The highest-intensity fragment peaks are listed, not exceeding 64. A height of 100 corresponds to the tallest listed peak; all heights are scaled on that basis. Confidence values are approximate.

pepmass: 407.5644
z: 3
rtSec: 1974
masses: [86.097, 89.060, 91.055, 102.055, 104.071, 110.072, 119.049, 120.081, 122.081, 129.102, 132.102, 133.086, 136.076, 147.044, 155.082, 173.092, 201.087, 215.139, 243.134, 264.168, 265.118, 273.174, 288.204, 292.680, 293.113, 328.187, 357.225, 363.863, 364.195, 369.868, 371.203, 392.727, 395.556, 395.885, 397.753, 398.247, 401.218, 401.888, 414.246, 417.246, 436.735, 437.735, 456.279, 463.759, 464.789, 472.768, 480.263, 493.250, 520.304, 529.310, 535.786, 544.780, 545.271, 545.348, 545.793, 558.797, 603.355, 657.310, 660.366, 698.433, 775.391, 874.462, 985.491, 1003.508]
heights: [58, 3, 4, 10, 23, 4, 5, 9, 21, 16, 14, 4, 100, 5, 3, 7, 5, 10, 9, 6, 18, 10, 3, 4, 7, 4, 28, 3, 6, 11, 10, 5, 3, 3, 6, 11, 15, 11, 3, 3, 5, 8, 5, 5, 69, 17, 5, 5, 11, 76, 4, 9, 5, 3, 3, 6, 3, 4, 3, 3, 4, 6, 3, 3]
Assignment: YELRNKERI [99%]
Modifications: none
Precursor mass error: +3.3 ppm
Backbone bonds with an ion: 6 of 8
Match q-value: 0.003
From protein: Proteasome subunit beta type-5 (PSMB5, P28074)
Protein positions: 125-133
Species: Homo sapiens
Neutral mass: 1219.671 Da
Residues whose order the peaks leave open: L3-N5
Fragment annotation:
132.102: y1
288.204: y2
417.246: y3
273.174: y4 2+
464.789: y7 2+
529.310: y8 2+
293.113: b2
264.168: y4-H2O 2+
456.279: y7-NH3 2+
520.304: y8-H2O 2+
545.271: b4-NH3
265.118: a2
401.888: parent-NH3 3+
215.139: int EL-CO
243.134: int EL
414.246: int KER
86.097: immonium L/I
102.055: immonium E
136.076: immonium Y

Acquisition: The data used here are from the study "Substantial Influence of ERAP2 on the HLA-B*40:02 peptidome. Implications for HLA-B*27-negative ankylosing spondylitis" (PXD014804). Sample source (organism): Homo sapiens. Sample conditions: strain: HMy2.C1R transfected with HLA-B*40:02; material: B lymphoblastoid cells; extract: HLA class I-bound peptides (W6/32 immunoaffinity, acid elution). These are peptides measured without any protease digest. Mass spectrometer Q Exactive, fragmentation HCD.